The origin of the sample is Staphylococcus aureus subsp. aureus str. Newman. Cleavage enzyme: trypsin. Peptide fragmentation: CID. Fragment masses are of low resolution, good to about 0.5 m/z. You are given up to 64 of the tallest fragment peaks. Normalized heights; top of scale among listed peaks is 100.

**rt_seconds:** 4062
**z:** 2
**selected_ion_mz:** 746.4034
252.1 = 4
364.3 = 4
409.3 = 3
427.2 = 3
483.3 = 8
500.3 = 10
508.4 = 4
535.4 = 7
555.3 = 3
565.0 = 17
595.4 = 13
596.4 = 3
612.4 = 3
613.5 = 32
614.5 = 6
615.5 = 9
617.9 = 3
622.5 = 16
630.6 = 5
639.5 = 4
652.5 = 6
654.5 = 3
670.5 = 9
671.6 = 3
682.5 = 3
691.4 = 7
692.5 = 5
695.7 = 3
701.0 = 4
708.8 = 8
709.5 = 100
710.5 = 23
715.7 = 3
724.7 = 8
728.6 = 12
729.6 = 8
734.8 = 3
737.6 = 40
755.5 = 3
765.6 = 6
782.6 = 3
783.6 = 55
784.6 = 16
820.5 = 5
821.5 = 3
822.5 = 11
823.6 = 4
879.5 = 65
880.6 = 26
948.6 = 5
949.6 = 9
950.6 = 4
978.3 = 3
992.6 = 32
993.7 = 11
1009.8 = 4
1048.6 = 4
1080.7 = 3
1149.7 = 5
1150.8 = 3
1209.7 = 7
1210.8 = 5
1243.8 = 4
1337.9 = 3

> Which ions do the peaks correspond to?
mz,ion
612.4,y5
709.5,y6
822.5,y7
879.5,y8
992.6,y9
565.0,y10++
1243.8,y11
622.5,y11++
364.3,b3
500.3,b4
613.5,b5
670.5,b6
783.6,b7
1080.7,b10
1209.7,b11
1337.9,b12
691.4,y6-H2O
595.4,b5-H2O
652.5,b6-H2O
765.6,b7-H2O
755.5,a7
737.6,parent-H2O++
614.5,b5 M+1
671.6,b6 M+1
710.5,y6 M+1
784.6,b7 M+1
823.6,y7 M+1
993.7,y9 M+1
1210.8,b11 M+1

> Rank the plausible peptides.
TFDK[+8.0142]LGIPEAEQK[+8.0142], secure, 99%

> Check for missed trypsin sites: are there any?
No missed cleavages.